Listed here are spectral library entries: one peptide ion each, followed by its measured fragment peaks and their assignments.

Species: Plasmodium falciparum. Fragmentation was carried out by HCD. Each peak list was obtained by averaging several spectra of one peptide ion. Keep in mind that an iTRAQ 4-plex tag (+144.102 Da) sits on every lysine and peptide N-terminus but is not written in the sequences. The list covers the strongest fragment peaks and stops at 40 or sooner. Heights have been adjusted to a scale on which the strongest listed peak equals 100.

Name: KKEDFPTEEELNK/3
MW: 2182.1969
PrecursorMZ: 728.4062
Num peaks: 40
136.0757 4
145.1085 4 cleaved tag
291.2149 17 y1
388.2311 5 y2-NH3
392.2623 7
405.2577 11 y2
409.7765 7 b3^2
418.2896 3
466.2878 9
466.7893 12
467.2899 100 b4^2
500.2955 2
518.3417 12 y3
526.8268 4
540.3234 2
540.8241 17 b5^2
552.2875 5 y8^2
589.3497 5 b6^2
625.8240 2 y9^2
630.8714 5 b7-H2O^2
639.8741 2 b7^2
647.3852 8 y4
684.4041 17
686.3712 3
690.3988 2
704.3972 4 b8^2
706.3812 3
706.8919 3
719.3708 3
722.4044 4 precursor-H2O^3
768.9179 3 b9^2
776.4274 6 y5
789.4722 4
833.4367 4 b10^2
905.4710 3 y6
933.5738 6 b4
1006.5168 2 y7
1020.0528 4
1103.5697 2 y8
1250.6393 3 y9
Probability: 99%

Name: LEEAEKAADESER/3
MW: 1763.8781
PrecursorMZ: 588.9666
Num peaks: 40
145.0608 13
145.1090 9 cleaved tag
173.0557 23
175.1190 4 y1
244.0927 11
291.2148 12
362.2519 9
391.1939 10 y3
494.7809 18 b6^2
502.2246 6 y4-H2O
516.2764 9 b3
520.2358 37 y4
525.2707 20 y8^2
530.3010 15 b7^2
548.3163 12
556.3329 9
565.8177 7 b8^2
566.8447 7
567.3479 10
567.8488 100
580.8386 20
582.9641 11 precursor-H2O^3
587.3154 6 b4
623.3315 45 b9^2
625.3107 18 y10^2
635.2615 7 y5
650.3409 6
663.3434 7
687.8525 8 b10^2
689.8315 11 y11^2
706.3004 9 y6
716.3587 6 b5
720.3647 32
754.3527 14 y12^2
763.4254 7
777.3367 10 y7
795.8894 5 b12^2
810.8953 44
819.4318 10
862.4945 6
Probability: 99%